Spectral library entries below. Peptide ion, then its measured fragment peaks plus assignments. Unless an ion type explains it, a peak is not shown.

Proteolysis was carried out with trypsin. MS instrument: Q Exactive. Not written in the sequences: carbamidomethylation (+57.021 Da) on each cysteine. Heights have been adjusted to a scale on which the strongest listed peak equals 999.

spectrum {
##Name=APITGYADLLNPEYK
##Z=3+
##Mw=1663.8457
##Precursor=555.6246
m/z	Intensität	Zuordnung
536.2713	999	y4
310.1771	901	y2
136.0762	826	Y immonium
129.1028	684	y1-H2O
227.1033	618	int PE
650.3177	404	y5
789.3780	336	b8
183.1504	333	int PI-CO
147.1136	302	y1
141.1022	273	a2
169.0973	266	b2
130.0866	260	y1-NH3
228.1338	259	int LN
212.1033	247	int NP
603.3130	229	b6
211.1444	228	int PI
199.1078	201	int PE-CO
633.2871	199	y5-NH3
341.1454	195	int NPE
421.2098	158	y3-H2O
763.3982	142	y6
312.1923	115	int PIT
102.0551	111	E immonium
439.2181	103	y3
322.1407	100	int TGY
294.1819	96	int PIT-H2O
390.1667	89	int PEY
575.3156	81	a6
369.2156	77	int PITG
350.1373	69	int YAD
187.0710	64	int AD
674.3479	63	b7
585.3054	60	b6-H2O
215.1393	57	int IT
}
Est. probability: 99%

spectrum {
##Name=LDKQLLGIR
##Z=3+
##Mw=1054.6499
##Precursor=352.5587
m/z	Intensität	Zuordnung
345.2253	999	y3
175.1197	753	y1
458.3109	540	y4
571.3950	412	y5
143.1179	351	int LG-CO
699.4497	303	y6
485.2731	230	b4
158.0927	221	y1-NH3
682.4297	117	y6-NH3
328.2000	115	y3-NH3
171.1137	111	int LG
372.1876	88	int DKQ
288.2019	70	y2
457.2800	69	a4
467.2622	63	b4-H2O
271.1763	60	y2-NH3
242.1497	50	int QL
101.0704	49	Q immonium
201.1235	44	a2
214.1553	36	int QL-CO
101.1078	30	K immonium
112.0880	27	R-NH3 immonium
}
Est. probability: 99%

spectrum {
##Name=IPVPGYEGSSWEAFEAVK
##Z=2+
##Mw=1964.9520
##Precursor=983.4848
m/z	Intensität	Zuordnung
211.1446	999	b2
183.1493	521	a2
155.0818	444	int PG
1656.7368	401	y15
120.0813	341	F immonium
169.1336	299	int PV-CO
136.0757	298	Y immonium
147.1129	292	y1
447.1871	255	int PGYE
197.1288	181	int PV
129.1025	179	y1-H2O
318.1440	155	int PGY
317.2186	146	y3
1210.5845	122	y11
159.0916	107	W immonium
130.0857	103	y1-NH3
348.1549	90	int EAF
1559.6929	89	y14
446.2628	88	y4
277.1187	84	int FE
102.0552	74	E immonium
310.2128	68	b3
1066.5205	68	y9
664.3630	60	y6
246.1805	57	y2
419.1937	54	int AFEA
293.1129	39	int YE
}
Est. probability: 99%

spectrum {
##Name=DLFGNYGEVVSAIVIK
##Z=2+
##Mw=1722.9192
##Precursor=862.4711
m/z	Intensität	Zuordnung
120.0814	999	F immonium
201.1235	646	a2
136.0763	466	Y immonium
229.1195	300	b2
147.1130	282	y1
1014.6085	244	y10
359.2665	206	y3
319.1404	173	int FGN
129.1026	156	y1-H2O
205.0974	135	int FG
472.3494	125	y4
272.1611	116	int SAI
260.1981	108	y2
828.5570	100	y8
470.2968	91	y9-H2O^2
371.2306	81	int VSAI
729.4846	77	y7
130.0867	66	y1-NH3
630.4158	63	y6
213.1604	56	int IV
102.0558	53	E immonium
159.0775	51	int SA
187.0715	50	int GE
357.2162	46	int VVSA
286.1413	45	int GEV
185.1655	41	int IV-CO
284.1994	35	int AIV
335.1364	34	int GNY
185.1289	33	int AI
242.1882	32	y2-H2O
}
Est. probability: 99%